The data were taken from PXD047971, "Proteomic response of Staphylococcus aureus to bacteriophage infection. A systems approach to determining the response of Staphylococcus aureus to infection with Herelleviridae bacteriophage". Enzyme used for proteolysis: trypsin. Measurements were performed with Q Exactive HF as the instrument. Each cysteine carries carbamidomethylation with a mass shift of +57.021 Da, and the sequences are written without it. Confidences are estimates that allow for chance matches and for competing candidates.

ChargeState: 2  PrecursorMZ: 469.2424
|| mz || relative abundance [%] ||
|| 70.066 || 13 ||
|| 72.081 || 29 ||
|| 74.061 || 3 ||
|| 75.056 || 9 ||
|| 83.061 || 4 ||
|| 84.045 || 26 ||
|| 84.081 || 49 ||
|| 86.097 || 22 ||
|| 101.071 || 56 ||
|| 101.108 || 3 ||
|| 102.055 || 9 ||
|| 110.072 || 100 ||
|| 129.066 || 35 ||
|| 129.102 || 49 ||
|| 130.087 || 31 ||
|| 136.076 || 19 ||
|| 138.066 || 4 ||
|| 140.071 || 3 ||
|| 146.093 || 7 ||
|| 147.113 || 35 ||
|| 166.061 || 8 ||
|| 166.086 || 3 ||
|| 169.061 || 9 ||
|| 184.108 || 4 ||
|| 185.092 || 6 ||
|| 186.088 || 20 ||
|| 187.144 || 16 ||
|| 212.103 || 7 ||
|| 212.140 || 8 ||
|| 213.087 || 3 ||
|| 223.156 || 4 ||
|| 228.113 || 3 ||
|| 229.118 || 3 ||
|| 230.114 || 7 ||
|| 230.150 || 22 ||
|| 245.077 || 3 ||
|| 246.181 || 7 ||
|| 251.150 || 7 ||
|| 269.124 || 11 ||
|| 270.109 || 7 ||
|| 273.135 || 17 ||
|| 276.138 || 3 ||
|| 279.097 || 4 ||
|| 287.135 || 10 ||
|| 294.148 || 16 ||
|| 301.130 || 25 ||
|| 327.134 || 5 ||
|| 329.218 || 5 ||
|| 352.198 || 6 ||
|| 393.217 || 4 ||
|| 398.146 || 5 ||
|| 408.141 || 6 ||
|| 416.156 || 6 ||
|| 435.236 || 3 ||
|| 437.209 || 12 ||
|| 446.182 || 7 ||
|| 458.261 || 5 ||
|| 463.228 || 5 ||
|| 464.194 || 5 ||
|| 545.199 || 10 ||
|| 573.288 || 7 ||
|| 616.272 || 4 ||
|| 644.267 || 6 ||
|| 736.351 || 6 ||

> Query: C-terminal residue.
Residue: lysine (K).

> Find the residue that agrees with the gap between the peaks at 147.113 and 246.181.
Observed difference: 99.068. Matching residue: valine (V). Residue mass: 99.068.

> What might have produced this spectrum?
HYYVEVK
Probability: 95%

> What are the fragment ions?
imm(H) = 110.072 | imm(K-NH3) = 84.081 | y1-H2O = 129.102 | y1 = 147.113 | y1-NH3 = 130.087 | imm(V) = 72.081 | imm(E-H2O) = 84.045 | b2 = 301.130 | imm(Y) = 136.076 | a2 = 273.135 | imm(E) = 102.055 | y2 = 246.181 | b3-H2O = 446.182 | b3 = 464.194 | imm(K) = 101.108

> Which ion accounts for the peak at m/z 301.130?
The signal at m/z 301.130 corresponds to b2, namely the first 2 residues (HY), charge 1+.